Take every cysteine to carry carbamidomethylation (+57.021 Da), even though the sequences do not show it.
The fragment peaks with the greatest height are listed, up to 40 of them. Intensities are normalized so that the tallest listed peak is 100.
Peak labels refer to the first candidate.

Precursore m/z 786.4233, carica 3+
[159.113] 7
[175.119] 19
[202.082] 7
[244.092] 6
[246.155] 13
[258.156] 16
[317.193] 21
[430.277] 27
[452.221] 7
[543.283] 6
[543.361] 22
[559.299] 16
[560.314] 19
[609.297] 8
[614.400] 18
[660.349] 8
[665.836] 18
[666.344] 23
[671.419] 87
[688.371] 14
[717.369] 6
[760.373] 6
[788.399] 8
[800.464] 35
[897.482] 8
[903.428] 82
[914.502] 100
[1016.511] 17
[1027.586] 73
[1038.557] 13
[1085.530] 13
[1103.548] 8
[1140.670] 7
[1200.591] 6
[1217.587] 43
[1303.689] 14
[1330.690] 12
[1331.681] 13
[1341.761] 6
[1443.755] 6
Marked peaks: y1+ +R 175.119 | y2+ +A 246.155 | y3+ +A 317.193 | y4+ +L 430.277 | y5+ +I 543.361 | y6+ +A 614.400 | y7+ +G 671.419 | y8+ +E 800.464 | y9+ +N 914.502 | y10+ +L 1027.586 | y11+ +L 1140.670 | y13+ +SN 1341.761 | b2+ +RT 258.156 | b5+ +PGF 559.299 | b6+ +T 660.349 | b7+ +G 717.369 | b8+ +A 788.399 | b9+ +D 903.428 | b9++ 452.221 | b10+ +L 1016.511 | b11+ +S 1103.548 | b12+ +N 1217.587 | b12++ 609.297 | b13+ +L 1330.690 | b13++ 665.836 | b14+ +L 1443.755 | y9-NH3+ 897.482 | b11-H2O+ 1085.530 | int SN 202.082 | int NE 244.092 | b13++ M+1 666.344
Sequence: RTPGFTGADLSNLLNEGAILAAR
Certainty: confident, 99%
Other possibilities: -
Mods: none; Elemental formula: C102H169N31O33; Explained intensity: 88%; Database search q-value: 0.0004; Neutral mass: 2356.248 Da

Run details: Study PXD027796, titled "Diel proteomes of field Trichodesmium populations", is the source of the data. Hand-picked colonies rinsed in filtered seawater, collected on 0.2 µm filters and flash frozen; SDS protein extraction, tube-gel trypsin digestion; 4 h C18 nanoLC gradient on a Q Exactive HF, MS1 m/z 380-1280, data-dependent acquisition. Proteolysis was carried out with trypsin. The instrument in this experiment was Q Exactive HF.